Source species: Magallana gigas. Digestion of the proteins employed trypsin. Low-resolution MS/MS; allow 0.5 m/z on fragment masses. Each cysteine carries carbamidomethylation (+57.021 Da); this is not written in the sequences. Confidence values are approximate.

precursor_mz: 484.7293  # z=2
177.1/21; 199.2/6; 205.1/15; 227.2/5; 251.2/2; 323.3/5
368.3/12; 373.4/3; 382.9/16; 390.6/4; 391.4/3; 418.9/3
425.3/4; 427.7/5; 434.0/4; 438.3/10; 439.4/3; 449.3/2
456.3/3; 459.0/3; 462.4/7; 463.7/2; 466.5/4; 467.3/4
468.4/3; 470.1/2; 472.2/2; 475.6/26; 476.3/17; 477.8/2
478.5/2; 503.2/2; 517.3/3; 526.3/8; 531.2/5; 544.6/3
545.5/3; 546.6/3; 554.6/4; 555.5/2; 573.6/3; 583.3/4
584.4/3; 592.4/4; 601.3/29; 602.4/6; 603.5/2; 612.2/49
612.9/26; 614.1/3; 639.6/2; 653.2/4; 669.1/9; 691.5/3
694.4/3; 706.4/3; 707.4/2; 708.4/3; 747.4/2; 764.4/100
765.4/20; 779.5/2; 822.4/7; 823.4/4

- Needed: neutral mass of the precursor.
  The value is 967.444 Da, the product of (m/z − 1.00728) and 2.

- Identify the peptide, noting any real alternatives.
  GFYYYQK
Est. probability: 99%
Runners-up: none in contention

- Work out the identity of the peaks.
  438.3 -> y3 | 601.3 -> y4 | 764.4 -> y5 | 382.9 -> y5 2+ | 205.1 -> b2 | 368.3 -> b3 | 531.2 -> b4 | 694.4 -> b5 | 822.4 -> b6 | 747.4 -> y5-NH3 | 177.1 -> a2 | 503.2 -> a4 | 475.6 -> precursor-H2O 2+ | 439.4 -> y3 isotope | 602.4 -> y4 isotope | 765.4 -> y5 isotope | 823.4 -> b6 isotope

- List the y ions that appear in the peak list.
  y3, y4 and y5.

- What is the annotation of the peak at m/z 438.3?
  m/z 438.3 corresponds to y3, i.e. the last 3 residues (YQK), charge 1+.

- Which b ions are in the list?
  b2, b3, b4, b5 and b6.